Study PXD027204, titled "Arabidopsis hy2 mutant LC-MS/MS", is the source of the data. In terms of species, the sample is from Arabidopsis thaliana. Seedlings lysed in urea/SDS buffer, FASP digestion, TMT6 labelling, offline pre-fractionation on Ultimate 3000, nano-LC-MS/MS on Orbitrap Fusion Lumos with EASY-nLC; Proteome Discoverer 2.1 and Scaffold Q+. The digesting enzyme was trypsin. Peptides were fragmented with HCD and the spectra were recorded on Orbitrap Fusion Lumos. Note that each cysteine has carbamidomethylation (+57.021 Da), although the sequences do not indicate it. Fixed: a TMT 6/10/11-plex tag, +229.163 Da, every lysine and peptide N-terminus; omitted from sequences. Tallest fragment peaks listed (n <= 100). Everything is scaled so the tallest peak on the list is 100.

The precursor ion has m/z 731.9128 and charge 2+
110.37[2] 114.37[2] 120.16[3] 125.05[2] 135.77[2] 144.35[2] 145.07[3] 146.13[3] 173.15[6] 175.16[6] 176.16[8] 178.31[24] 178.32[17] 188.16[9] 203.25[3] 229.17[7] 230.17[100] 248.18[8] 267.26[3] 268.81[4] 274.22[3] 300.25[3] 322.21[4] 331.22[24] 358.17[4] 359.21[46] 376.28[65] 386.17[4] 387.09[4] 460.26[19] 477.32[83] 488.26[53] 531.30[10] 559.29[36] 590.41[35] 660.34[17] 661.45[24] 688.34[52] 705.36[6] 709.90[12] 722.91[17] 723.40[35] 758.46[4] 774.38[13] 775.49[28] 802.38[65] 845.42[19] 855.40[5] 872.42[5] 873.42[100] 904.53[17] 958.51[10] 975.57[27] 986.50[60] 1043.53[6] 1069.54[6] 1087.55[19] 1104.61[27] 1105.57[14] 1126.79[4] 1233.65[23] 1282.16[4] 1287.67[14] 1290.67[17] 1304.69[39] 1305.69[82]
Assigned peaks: 376.28: y1+ +K | 477.32: y2+ +T | 590.41: y3+ +I | 661.45: y4+ +A | 775.49: y5+ +N | 904.53: y6+ +E | 975.57: y7+ +A | 1104.61: y8+ +E | 359.21: b1+ +E | 488.26: b2+ +E | 559.29: b3+ +A | 688.34: b4+ +E | 802.38: b5+ +N | 873.42: b6+ +A | 986.50: b7+ +I | 1087.55: b8+ +T | 758.46: y5-NH3+ | 855.40: b6-H2O+ | 1069.54: b8-H2O+ | 331.22: a1+ | 460.26: a2+ | 531.30: a3+ | 660.34: a4+ | 774.38: a5+ | 845.42: a6+ | 958.51: a7+ | 722.91: prec-H2O++ | 723.40: prec-NH3++ | 386.17: int(AENA) | 230.17: tag ion
Best candidate: EEAENAITK
P(correct): 99%
Modified residues: only the fixed ones; Matched intensity: 74%; Backbone bonds with an ion: 8 of 8; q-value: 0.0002; Neutral mass: 1461.811 Da; Order not fixed by the main ion series: none